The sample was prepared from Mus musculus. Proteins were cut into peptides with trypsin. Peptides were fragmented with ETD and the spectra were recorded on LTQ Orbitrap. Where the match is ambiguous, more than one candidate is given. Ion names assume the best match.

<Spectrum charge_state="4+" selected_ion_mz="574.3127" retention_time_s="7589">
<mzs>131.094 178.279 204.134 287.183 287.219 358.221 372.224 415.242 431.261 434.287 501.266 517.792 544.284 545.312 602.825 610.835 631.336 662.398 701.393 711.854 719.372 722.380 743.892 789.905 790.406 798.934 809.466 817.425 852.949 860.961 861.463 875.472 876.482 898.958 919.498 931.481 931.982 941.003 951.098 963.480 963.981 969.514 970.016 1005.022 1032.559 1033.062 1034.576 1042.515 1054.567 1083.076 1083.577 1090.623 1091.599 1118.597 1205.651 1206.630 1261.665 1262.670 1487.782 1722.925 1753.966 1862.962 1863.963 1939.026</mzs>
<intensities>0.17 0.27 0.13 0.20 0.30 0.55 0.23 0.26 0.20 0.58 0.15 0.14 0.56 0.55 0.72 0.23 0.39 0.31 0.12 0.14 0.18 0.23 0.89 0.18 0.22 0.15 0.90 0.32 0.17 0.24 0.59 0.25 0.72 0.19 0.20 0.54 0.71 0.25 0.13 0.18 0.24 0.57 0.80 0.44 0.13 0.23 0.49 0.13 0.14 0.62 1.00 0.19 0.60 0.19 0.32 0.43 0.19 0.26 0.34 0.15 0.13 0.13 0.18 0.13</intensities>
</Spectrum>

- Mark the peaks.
  204.13 y2 +GK
431.26 y5 +GAV
131.09 z1 +K
287.18 z3 +VG
358.22 z4 +A
415.24 z5 +G
544.28 z6 +E
545.31 z10(2+)
602.83 z11(2+) +D
1261.67 z12 +G
631.34 z12(2+)
743.89 z14(2+) +QP
817.43 z15(2+) +F
931.48 z17(2+) +EV
287.22 c2 +LR
434.29 c3 +F
662.40 c5 +EV
809.47 c6 +F
1034.58 c8 +QP
517.79 c8(2+)
1091.60 c9 +G
1206.63 c10 +D
876.48 c14(2+)
941.00 c15(2+) +E
969.51 c16(2+) +G
1054.57 c18(2+) +AV
1083.08 c19(2+) +G
701.39 z7+H
1090.62 z10+H
1205.65 z11+H
1262.67 z12+H
1487.78 z14+H
1862.96 z17+H
931.98 z17(2+) iso1
970.02 c16(2+) iso1
1083.58 c19(2+) iso1
1863.96 z17+H iso1

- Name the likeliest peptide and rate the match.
  - LRFEVFQPGDYIIREGAVGK 99%

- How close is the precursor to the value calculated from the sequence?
  m/z calculated: 574.3128. Resulting error: -0.1 ppm.

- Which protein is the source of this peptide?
  Potassium/sodium hyperpolarization-activated cyclic nucleotide-gated channel 1 (Hcn1, O88704), residues 480 to 499.

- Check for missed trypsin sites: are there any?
  The number of missed sites is 2: after R2 and R14.

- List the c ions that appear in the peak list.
  c2, c3, c5, c6, c8, c9, c10, c14, c15, c16, c18 and c19.